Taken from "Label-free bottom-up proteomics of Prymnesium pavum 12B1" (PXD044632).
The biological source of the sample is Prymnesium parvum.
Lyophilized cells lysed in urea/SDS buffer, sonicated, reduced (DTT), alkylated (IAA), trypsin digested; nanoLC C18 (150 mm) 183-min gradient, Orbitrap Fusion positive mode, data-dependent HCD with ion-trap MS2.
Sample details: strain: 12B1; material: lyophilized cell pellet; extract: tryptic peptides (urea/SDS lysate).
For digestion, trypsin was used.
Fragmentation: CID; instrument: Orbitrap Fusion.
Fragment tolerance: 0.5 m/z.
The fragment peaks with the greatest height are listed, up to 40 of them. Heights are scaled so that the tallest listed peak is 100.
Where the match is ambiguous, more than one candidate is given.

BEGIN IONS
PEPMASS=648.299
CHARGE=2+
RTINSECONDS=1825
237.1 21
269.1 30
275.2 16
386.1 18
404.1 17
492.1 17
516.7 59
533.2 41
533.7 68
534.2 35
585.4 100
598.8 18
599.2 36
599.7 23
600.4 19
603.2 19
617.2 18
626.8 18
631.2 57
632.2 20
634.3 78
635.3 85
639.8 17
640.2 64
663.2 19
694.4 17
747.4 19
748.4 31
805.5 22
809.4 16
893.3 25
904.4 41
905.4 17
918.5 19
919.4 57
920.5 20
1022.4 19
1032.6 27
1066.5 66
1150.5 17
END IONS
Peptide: VMM(ox)NGITEEQK
Chance of being right: 50%
Could also be: VM(ox)MNGITEEQK 50%
The peaks do not settle the modification site.
Protein: Small ribosomal subunit protein uS2 (AB1Y20_013968, A0AB34IFM7); Position in protein: 2-12; Organism: Prymnesium parvum
Identified fragments (top candidate): y2 275.2 | y3-H2O 386.1 | y3 404.1 | b4 492.1 | y4 533.2 | y10++ 599.2 | y5-NH3 617.2 | y5 634.3 | p-NH3++ 640.2 | y6 747.4 | y8 918.5